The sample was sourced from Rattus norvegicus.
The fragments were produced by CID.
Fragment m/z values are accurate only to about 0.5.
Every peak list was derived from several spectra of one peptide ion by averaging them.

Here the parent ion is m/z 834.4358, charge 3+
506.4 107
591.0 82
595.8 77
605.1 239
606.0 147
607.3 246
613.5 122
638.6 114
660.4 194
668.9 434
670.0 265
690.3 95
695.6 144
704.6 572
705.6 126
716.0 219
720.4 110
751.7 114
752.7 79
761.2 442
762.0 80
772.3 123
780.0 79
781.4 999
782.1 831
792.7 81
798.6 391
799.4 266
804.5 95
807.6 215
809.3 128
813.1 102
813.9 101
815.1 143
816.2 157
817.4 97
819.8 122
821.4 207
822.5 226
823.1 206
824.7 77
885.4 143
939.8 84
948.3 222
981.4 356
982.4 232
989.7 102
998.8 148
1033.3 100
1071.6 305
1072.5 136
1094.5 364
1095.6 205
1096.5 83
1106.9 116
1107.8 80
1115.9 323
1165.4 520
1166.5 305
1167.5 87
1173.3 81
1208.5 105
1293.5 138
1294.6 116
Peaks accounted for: 607.3 is y5, 720.4 is y6 +I, 821.4 is y7 +T, 981.4 is y8 +C(cam), 1094.5 is y9 +L, 1165.4 is y10 +A, 716.0 is y12(2+) +HQ, 809.3 is y14(2+) +GE, 1173.3 is y21(2+), 772.3 is b7, 885.4 is b8 +L, 1071.6 is b10 +GE, 1208.5 is b11 +H, 668.9 is b12(2+) +Q, 704.6 is b13(2+) +A, 761.2 is b14(2+) +L, 998.8 is b18(2+), 1115.9 is b20(2+) +SF, 595.8 is b11-18(2+), 982.4 is y8 isotope, 1072.5 is b10 isotope, 1095.6 is y9 isotope, 1166.5 is y10 isotope
Possible identities:
#1 RKEATSVLGEHQALC(cam)TITSFPR: very high
Chemical formula: C107H177N33O34S
Monoisotopic mass: 2500.2856 Da
Taxon: Rattus norvegicus